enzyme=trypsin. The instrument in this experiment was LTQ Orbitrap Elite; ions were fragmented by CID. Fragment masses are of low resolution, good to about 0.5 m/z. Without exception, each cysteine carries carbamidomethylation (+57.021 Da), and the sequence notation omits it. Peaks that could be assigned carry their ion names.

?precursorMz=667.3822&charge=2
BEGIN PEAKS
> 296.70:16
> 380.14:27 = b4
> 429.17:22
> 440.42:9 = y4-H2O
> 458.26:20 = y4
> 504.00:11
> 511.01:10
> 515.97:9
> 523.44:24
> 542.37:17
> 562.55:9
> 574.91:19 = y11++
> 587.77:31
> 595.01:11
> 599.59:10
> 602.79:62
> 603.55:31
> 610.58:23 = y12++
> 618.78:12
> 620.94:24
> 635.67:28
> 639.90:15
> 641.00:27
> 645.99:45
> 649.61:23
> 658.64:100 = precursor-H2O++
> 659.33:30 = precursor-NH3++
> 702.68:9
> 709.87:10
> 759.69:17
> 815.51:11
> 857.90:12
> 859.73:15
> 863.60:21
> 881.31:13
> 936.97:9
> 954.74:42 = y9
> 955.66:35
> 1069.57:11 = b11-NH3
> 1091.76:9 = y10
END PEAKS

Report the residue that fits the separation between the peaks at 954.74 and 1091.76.
Observed 137.02, residue mass 137.06, matched to histidine (H).

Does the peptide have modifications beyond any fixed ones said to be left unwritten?
None.

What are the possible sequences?
NAGHPASIKPITK
Posterior probability: 99%